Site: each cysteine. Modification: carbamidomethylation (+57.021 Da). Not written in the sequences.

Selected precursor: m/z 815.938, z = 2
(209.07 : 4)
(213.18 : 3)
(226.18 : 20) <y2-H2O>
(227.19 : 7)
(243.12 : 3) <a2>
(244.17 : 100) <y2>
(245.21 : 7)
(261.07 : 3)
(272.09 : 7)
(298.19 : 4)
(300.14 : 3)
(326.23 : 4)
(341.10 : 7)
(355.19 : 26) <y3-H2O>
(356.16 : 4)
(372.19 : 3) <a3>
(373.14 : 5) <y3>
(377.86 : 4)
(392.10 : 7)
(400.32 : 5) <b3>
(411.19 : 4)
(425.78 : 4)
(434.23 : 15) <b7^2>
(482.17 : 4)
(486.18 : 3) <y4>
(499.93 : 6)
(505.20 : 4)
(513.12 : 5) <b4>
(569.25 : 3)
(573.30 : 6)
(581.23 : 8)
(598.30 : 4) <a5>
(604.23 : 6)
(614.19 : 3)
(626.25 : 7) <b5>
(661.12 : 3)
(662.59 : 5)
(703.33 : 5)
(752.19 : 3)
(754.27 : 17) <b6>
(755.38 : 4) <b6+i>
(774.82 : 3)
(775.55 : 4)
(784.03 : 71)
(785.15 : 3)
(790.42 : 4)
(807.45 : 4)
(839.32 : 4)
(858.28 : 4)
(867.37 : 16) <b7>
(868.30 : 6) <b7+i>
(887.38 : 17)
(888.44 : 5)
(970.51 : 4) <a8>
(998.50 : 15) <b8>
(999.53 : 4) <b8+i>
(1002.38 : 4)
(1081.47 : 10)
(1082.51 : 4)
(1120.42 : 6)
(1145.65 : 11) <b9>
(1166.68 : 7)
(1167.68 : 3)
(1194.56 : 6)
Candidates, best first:
#1 RNEILQLMM[+15.9949]IEPK (98%)
Formula: C70H123N19O21S2 | Bonds covered: 9 of 12 | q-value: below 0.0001 | Protein match: Vegetative protein 296 (sufC, P80866) | Protein positions: 155-167 | Species: Bacillus subtilis

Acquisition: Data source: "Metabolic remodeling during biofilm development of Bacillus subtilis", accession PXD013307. The sample originates from Bacillus subtilis subsp. subtilis NCIB 3610 = ATCC 6051 = DSM 10. Sample conditions: strain: NCIB 3610; material: pellicle biofilm cells; time: 28 h. Digestion was done with trypsin. MS/MS fragmentation: HCD. Fragment masses are of low resolution, good to about 0.5 m/z.